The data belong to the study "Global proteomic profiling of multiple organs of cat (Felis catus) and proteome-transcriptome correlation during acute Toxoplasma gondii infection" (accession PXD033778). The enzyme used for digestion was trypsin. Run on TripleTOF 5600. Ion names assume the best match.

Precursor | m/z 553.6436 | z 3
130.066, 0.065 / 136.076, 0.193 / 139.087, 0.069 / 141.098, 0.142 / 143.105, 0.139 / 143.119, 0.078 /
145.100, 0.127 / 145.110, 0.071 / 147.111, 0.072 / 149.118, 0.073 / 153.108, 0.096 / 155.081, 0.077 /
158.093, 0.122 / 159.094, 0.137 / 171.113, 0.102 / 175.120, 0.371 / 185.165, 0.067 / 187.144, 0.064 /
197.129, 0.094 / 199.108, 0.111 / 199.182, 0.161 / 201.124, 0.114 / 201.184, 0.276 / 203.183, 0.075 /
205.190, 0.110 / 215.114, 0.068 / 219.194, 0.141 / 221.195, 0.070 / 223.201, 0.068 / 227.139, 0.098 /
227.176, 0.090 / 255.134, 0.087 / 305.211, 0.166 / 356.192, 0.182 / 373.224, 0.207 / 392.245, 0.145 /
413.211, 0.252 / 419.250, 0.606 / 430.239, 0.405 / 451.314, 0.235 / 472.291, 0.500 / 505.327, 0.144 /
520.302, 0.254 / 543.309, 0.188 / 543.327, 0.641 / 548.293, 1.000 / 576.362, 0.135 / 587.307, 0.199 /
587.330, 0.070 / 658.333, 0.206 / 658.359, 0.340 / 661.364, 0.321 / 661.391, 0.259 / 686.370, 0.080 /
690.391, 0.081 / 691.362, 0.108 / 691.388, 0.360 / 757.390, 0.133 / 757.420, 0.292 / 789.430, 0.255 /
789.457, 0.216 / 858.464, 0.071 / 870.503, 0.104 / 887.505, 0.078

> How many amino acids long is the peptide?
The peptide has 12 residues.

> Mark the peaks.
b2 at 548.29 | y5 at 543.33 | b1 at 419.25 | y4 at 430.24 | y1 at 175.12 | y6 at 658.36 | y7 at 757.42 | b3 at 661.39 | b4 at 789.43 | a2 at 520.30 | y4-NH3 at 413.21 | whole tag at 305.21 | y1-NH3 at 158.09 | int(PT) at 199.11 | y8 at 870.50 | int(PT-CO) at 171.11 | y2-NH3 at 215.11

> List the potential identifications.
[iTRAQ8plex]-NELQLVDLPTGR
Confidence: very likely, 90%

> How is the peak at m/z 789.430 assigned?
mz=789.430; ion=b4; description=the first 4 residues (NELQ), charge 1+

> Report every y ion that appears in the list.
y1, y4, y5, y6, y7 and y8.

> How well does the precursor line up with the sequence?
Referenced to the computed m/z of 553.6508, the error is -13.0 ppm.